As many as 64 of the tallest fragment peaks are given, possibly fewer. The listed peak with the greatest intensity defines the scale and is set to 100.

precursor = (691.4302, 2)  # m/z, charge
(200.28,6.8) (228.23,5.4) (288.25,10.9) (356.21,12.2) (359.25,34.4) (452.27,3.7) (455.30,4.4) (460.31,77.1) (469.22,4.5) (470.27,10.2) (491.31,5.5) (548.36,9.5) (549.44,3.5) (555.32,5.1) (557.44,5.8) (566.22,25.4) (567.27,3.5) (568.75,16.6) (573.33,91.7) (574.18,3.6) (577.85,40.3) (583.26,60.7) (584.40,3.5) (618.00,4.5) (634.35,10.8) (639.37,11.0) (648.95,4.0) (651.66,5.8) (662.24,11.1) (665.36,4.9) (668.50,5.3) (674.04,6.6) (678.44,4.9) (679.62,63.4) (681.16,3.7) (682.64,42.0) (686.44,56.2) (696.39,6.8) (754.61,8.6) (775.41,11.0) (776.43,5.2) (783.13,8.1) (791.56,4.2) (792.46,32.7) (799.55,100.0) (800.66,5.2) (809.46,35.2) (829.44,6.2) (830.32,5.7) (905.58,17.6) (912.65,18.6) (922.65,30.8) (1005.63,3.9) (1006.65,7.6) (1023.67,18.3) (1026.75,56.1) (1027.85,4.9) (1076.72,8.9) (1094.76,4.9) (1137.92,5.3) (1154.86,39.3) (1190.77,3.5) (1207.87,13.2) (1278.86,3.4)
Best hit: NLQNLLIITAIR
Estimated probability: 0.99
Alternatives: n/a
Modifications: none; Elemental formula: C62H112N18O17; Cleavages seen: 11 of 11; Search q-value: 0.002; Protein match: Clathrin heavy chain (PAPYR_10260, A0ABQ8U846); Species: Paratrimastix pyriformis; Measured neutral mass: 1380.846 Da
What each peak is:
(200.28,6.8) [a2+] (228.23,5.4) [b2+] (288.25,10.9) [y2+] (356.21,12.2) [b3+] (359.25,34.4) [y3+] (452.27,3.7) [b4-H2O+] (455.30,4.4) [?] (460.31,77.1) [y4+] (469.22,4.5) [?] (470.27,10.2) [b4+] (491.31,5.5) [?] (548.36,9.5) [?] (549.44,3.5) [?] (555.32,5.1) [?] (557.44,5.8) [?] (566.22,25.4) [b5-NH3+] (567.27,3.5) [b5-NH3+ isotope] (568.75,16.6) [?] (573.33,91.7) [y5+] (574.18,3.6) [y5+ isotope] (577.85,40.3) [y10++] (583.26,60.7) [b5+] (584.40,3.5) [b5+ isotope] (618.00,4.5) [?] (634.35,10.8) [y11++] (639.37,11.0) [?] (648.95,4.0) [?] (651.66,5.8) [?] (662.24,11.1) [?] (665.36,4.9) [?] (668.50,5.3) [?] (674.04,6.6) [?] (678.44,4.9) [b6-H2O+] (679.62,63.4) [?] (681.16,3.7) [?] (682.64,42.0) [precursor-H2O++] (686.44,56.2) [y6+] (696.39,6.8) [b6+] (754.61,8.6) [?] (775.41,11.0) [?] (776.43,5.2) [?] (783.13,8.1) [?] (791.56,4.2) [b7-H2O+] (792.46,32.7) [b7-NH3+] (799.55,100.0) [y7+] (800.66,5.2) [y7+ isotope] (809.46,35.2) [b7+] (829.44,6.2) [?] (830.32,5.7) [?] (905.58,17.6) [b8-NH3+] (912.65,18.6) [y8+] (922.65,30.8) [b8+] (1005.63,3.9) [b9-H2O+] (1006.65,7.6) [b9-NH3+] (1023.67,18.3) [b9+] (1026.75,56.1) [y9+] (1027.85,4.9) [y9+ isotope] (1076.72,8.9) [b10-H2O+] (1094.76,4.9) [b10+] (1137.92,5.3) [?] (1154.86,39.3) [y10+] (1190.77,3.5) [b11-NH3+] (1207.87,13.2) [b11+] (1278.86,3.4) [?]

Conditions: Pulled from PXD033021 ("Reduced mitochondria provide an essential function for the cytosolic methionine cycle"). Organism of origin: Paratrimastix pyriformis. The sample: material: cells; tmt channels: differential centrifugation subcellular fractions (LOPIT). Enzyme: trypsin. The instrument in this experiment was Orbitrap Fusion; ions were fragmented by CID. Fragment tolerance: 0.5 m/z.